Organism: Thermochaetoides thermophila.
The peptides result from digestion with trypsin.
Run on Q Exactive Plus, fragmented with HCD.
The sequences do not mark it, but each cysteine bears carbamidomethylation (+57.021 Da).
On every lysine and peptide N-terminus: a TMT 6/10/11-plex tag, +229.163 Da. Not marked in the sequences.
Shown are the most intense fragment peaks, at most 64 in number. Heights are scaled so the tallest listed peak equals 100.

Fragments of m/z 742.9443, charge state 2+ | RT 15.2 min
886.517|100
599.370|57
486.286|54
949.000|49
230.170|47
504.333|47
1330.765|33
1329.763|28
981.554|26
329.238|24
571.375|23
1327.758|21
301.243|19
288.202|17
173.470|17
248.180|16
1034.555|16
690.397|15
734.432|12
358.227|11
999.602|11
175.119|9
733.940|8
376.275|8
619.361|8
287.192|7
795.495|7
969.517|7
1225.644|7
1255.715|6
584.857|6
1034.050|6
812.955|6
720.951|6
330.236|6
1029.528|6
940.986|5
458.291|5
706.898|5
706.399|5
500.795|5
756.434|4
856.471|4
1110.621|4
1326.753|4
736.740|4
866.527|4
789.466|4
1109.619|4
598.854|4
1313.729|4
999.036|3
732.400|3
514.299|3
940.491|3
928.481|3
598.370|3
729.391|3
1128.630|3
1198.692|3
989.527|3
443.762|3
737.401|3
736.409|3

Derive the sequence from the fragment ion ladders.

The precursor, m/z 742.9443 with charge state 2+, has neutral mass 1483.874 Da.

We read the y series from the C-terminus, starting from water plus a proton (19.018):
y1 376.275: +357.257 = K(+229.16)
y2 504.333: +128.058 = Q
y3 619.361: +115.028 = D
y4 690.397: +71.036 = A
y5 789.466: +99.069 = V
y6 886.517: +97.051 = P
y7 999.602: +113.085 = L/I
y9 1198.692: +199.090 = a gap (could be A + Q, in either order)
Interval from the last y ion to the full peptide (MH+): 286.19 = G with the terminal +229.16

Take a proton (1.007) as the start and read the b series from the N-terminus:
b1 287.192: +286.185 = G with the terminal +229.16
b2 358.227: +71.035 = A
b3 486.286: +128.059 = Q
b4 599.370: +113.084 = L/I
b6 795.495: +196.125 = a gap (could be P + V, in either order)
b7 866.527: +71.032 = A
b8 981.554: +115.027 = D
b9 1109.619: +128.065 = Q
Going from the last b ion to the whole peptide (MH+ minus water): 357.25 = K(+229.16)

The spectrum is assigned to GAQIPVADQK, calculated mass 1483.876 Da. The steps do not tell L from I, so the letters chosen there are not shown by the ladders.

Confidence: 99%
Peak assignments: 230.17 -> whole tag; 287.19 -> b1; 330.24 -> a2; 358.23 -> b2; 376.28 -> y1; 443.76 -> y6²⁺; 458.29 -> a3; 486.29 -> b3; 504.33 -> y2; 571.38 -> a4; 599.37 -> b4; 619.36 -> y3; 690.40 -> y4; 733.94 -> prec-H2O²⁺; 734.43 -> prec-NH3²⁺; 789.47 -> y5; 795.50 -> b6; 866.53 -> b7; 886.52 -> y6; 981.55 -> b8; 999.60 -> y7; 1109.62 -> b9; 1110.62 -> b9 isotope; 1198.69 -> y9